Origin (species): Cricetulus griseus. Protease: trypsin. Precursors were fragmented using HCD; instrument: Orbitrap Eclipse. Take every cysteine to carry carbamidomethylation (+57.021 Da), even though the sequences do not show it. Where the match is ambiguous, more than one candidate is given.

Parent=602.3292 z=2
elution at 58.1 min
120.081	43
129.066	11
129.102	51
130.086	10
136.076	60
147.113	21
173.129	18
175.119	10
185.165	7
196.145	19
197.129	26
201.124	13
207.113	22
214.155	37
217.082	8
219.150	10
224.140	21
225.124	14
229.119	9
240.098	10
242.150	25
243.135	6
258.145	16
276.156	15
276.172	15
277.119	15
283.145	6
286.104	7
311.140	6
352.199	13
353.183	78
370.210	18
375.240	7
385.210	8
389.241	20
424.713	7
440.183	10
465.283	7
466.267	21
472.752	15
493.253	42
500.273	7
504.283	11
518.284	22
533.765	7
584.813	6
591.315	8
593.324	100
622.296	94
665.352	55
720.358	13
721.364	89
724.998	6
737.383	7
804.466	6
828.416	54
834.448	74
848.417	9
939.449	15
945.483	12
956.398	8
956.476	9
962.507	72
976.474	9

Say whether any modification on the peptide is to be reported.
No, there is none to report.

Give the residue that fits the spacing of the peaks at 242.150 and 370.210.
A difference of 128.060 is observed; it matches glutamine (Q), residue mass 128.059.

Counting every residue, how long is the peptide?
The peptide has 10 residues.

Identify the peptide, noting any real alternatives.
QLQLVEGNFR - confident

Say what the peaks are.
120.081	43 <imm(F)>
129.066	11 <?>
129.102	51 <?>
130.086	10 <?>
136.076	60 <?>
147.113	21 <?>
173.129	18 <?>
175.119	10 <y1>
185.165	7 <?>
196.145	19 <?>
197.129	26 <?>
201.124	13 <internal-VE-CO>
207.113	22 <?>
214.155	37 <a2>
217.082	8 <?>
219.150	10 <?>
224.140	21 <b2-H2O>
225.124	14 <b2-NH3>
229.119	9 <internal-VE>
240.098	10 <?>
242.150	25 <b2>
243.135	6 <?>
258.145	16 <?>
276.156	15 <?>
276.172	15 <?>
277.119	15 <?>
283.145	6 <?>
286.104	7 <?>
311.140	6 <?>
352.199	13 <b3-H2O>
353.183	78 <b3-NH3>
370.210	18 <b3>
375.240	7 <?>
385.210	8 <?>
389.241	20 <?>
424.713	7 <?>
440.183	10 <?>
465.283	7 <b4-H2O>
466.267	21 <b4-NH3>
472.752	15 <y8-H2O 2+>
493.253	42 <y4>
500.273	7 <?>
504.283	11 <?>
518.284	22 <?>
533.765	7 <?>
584.813	6 <?>
591.315	8 <?>
593.324	100 <p-H2O 2+>
622.296	94 <y5>
665.352	55 <?>
720.358	13 <?>
721.364	89 <y6>
724.998	6 <?>
737.383	7 <?>
804.466	6 <?>
828.416	54 <?>
834.448	74 <y7>
848.417	9 <?>
939.449	15 <?>
945.483	12 <y8-NH3>
956.398	8 <?>
956.476	9 <?>
962.507	72 <y8>
976.474	9 <?>
Likely co-fragmented peptide: FKVESEQQYFEIEK (3+, m/z 601.97): 147.113 [y1], 276.156 [y2], 276.172 [b2], 375.240 [b3], 389.241 [y3], 504.283 [b4], 518.284 [y4], 591.315 [b5], 665.352 [y5], 720.358 [b6], 828.416 [y6], 848.417 [b7], 956.476 [y7], 976.474 [b8]